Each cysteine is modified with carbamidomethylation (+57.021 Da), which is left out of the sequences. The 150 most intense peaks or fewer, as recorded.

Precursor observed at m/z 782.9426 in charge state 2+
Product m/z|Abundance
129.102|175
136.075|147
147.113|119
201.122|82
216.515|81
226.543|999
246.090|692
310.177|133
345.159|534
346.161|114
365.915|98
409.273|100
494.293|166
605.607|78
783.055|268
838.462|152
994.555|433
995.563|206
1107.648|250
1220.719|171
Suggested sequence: MNVLLGVSSGIAIYK (99%)
Modifications: none | Calculated monoisotopic mass: 1563.8695 Da | Share of listed intensity explained: 66% | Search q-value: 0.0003 | Neutral mass: 1563.871 Da | Order taken from the database: M1-N2, G6-V7, S8-I11, A12-I13
Interpreted peaks:
  147.113 y1
  310.177 y2
  494.293 y4
  838.462 y8
  994.555 y10
  1107.648 y11
  1220.719 y12
  246.090 b2
  345.159 b3
  129.102 y1-H2O
  136.075 imm Y
  346.161 b3 isotope
  995.563 y10 isotope

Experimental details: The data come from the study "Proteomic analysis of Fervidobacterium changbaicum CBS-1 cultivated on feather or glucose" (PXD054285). Sample origin: Fervidobacterium changbaicum. Recorded for this sample: strain: CBS-1; genome: CP026721. Proteolytic enzyme: trypsin. The instrument was Orbitrap Exploris 480.